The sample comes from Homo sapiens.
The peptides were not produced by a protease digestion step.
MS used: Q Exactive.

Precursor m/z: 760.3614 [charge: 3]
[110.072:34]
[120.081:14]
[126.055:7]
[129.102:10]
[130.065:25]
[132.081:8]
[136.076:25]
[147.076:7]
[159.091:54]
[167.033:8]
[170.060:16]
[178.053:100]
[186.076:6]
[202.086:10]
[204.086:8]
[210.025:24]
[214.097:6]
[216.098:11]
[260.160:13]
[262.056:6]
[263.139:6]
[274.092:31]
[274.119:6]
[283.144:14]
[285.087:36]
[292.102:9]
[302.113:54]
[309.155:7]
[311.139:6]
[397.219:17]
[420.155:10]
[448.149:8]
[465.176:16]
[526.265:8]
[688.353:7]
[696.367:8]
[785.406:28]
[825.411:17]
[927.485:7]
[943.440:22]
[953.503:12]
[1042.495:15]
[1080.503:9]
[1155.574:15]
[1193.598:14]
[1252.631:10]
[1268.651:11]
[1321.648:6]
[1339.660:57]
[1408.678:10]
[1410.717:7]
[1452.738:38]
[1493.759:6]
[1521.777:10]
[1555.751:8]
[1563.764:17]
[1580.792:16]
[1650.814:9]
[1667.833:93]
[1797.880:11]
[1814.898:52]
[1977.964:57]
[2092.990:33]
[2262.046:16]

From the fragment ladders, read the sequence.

The neutral mass is 2278.062 Da for the 3+ precursor at m/z 760.3614.

y ladder, read from the C-terminal end, beginning with water plus a proton (19.018):
y1 147.076: +128.058 = Q
y2 260.160: +113.084 = L/I
y3 397.219: +137.059 = H
y4 526.265: +129.046 = E
y6 696.367: +170.102 = possibly A + V, or G + L/I
y7 825.411: +129.044 = E
y8 953.503: +128.092 = K
y 1252.631: +299.128 = a gap, not read here
y 1339.660: +87.029 = S
y 1452.738: +113.078 = L/I
y 1580.792: +128.054 = Q
y 1667.833: +87.041 = S
y 1814.898: +147.065 = F
y 1977.964: +163.066 = Y
y 2092.990: +115.026 = D
From the final y ion to the full peptide (MH+): 186.08 = W

b ladder as read from the N-terminus, with a proton (1.007) as the base:
b2 302.113: +301.106 = possibly D + W
b3 465.176: +163.063 = Y

Partial sequence: WDYFSQLS<gap 299.128>KE<gap 170.102>EHLQ. I and L are not distinguished.

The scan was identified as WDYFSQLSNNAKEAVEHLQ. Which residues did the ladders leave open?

Gap 299.128 -> NNA (299.123)
Gap 170.102 -> AV (170.106)
The whole peptide comes to 2278.065 Da, against 2278.062 measured.

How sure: 0.99
Ions assigned:
y1: 147.08
y2: 260.16
y3: 397.22
y4: 526.27
y6: 696.37
y7: 825.41
y8: 953.50
y11: 1252.63
y12: 1339.66
y13: 1452.74
y14: 1580.79
y15: 1667.83
y16: 1814.90
y17: 1977.96
y18: 2092.99
b2: 302.11
b3: 465.18
y12-H2O: 1321.65
y14-NH3: 1563.76
y15-NH3: 1650.81
y16-NH3: 1797.88
a2: 274.12
internal-SQ: 216.10
internal-YF-CO: 283.14
internal-YF: 311.14
imm. H: 110.07
imm. F: 120.08
imm. Y: 136.08
imm. W: 159.09